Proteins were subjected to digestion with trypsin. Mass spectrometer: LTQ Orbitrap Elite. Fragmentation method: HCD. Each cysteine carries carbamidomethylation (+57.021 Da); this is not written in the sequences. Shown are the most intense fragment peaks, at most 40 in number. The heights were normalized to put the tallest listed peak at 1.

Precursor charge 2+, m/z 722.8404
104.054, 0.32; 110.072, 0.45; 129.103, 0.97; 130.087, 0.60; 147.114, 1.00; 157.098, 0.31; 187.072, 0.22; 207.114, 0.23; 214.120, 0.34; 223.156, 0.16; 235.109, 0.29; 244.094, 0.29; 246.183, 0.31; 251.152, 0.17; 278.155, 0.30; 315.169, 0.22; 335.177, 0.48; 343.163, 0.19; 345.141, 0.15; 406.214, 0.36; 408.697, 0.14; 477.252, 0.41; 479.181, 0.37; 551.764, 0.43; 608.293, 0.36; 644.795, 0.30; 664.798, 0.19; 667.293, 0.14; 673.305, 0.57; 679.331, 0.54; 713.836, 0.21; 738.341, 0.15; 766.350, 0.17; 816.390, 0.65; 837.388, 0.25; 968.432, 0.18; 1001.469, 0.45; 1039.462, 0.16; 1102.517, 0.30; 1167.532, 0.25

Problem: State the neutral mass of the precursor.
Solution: Result 1443.666 Da; calc: (m/z − 1.00728) × 2.

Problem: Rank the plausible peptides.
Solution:
- VGGETGQHAMAAGMK, 99%

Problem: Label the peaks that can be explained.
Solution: 147.11 -> y1+ | 278.16 -> y2+ | 335.18 -> y3+ | 406.21 -> y4+ | 477.25 -> y5+ | 608.29 -> y6+ | 679.33 -> y7+ | 816.39 -> y8+ | 408.70 -> y8++ | 1001.47 -> y10+ | 1102.52 -> y11+ | 551.76 -> y11++ | 644.80 -> y13++ | 673.31 -> y14++ | 157.10 -> b2+ | 214.12 -> b3+ | 343.16 -> b4+ | 766.35 -> b8+ | 837.39 -> b9+ | 968.43 -> b10+ | 1039.46 -> b11+ | 1167.53 -> b13+ | 130.09 -> y1-NH3+ | 664.80 -> y14-NH3++ | 129.10 -> a2+ | 315.17 -> a4+ | 713.84 -> precursor-H2O++ | 187.07 -> internal-GE | 244.09 -> internal-GGE | 345.14 -> internal-GGET | 104.05 -> imm M | 110.07 -> imm H

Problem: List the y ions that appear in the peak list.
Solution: y1, y2, y3, y4, y5, y6, y7, y8, y10, y11, y13 and y14.

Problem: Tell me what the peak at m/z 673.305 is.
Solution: The ion y14++ accounts for m/z 673.305: the last 14 residues (GGETGQHAMAAGMK), charge 2+.

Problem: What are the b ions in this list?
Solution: b2, b3, b4, b8, b9, b10, b11 and b13.